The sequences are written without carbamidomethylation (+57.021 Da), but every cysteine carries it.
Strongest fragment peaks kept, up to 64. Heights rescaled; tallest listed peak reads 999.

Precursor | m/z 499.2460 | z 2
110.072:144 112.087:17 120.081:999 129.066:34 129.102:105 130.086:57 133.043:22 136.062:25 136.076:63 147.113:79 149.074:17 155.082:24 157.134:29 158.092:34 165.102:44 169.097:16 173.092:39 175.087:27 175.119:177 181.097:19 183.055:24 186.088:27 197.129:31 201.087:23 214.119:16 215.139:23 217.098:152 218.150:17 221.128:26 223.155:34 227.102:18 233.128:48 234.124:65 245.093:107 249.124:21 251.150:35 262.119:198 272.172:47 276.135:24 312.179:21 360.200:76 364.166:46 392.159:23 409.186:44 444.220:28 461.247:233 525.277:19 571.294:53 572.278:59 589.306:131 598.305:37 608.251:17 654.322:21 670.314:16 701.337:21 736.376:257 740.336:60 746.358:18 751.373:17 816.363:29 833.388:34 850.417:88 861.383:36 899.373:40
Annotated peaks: 112.087 = R-NH3 immonium; 120.081 = F immonium; 158.092 = y(1)-NH3; 175.119 = y(1); 186.088 = int. GQ; 234.124 = a(2); 245.093 = b(2)-NH3; 262.119 = b(2); 276.135 = int. FQ; 360.200 = y(3); 392.159 = b(3)-NH3; 409.186 = b(3); 444.220 = y(4)-NH3; 461.247 = y(4); 571.294 = y(5)-H2O; 572.278 = y(5)-NH3; 589.306 = y(5); 736.376 = y(6); 833.388 = y(7)-NH3; 850.417 = y(7)
Peptide: FNFQTGQR (0.99)
Mods: none | Chemical formula: C44H64N14O13 | Monoisotopic mass: 996.4777 Da | Precursor error: -0.3 ppm | Precursor neutral mass: 996.477 Da | Order taken from the database: G6-Q7

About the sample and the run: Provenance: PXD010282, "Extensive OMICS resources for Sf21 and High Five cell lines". The study's record names Spodoptera frugiperda and Trichoplusia ni. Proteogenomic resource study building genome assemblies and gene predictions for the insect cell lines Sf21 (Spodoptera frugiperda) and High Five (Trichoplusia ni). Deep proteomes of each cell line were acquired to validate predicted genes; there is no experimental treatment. The digest was prepared with trypsin. Multiply charged fragments may be listed at their singly charged m/z, since the data were charge-deconvoluted.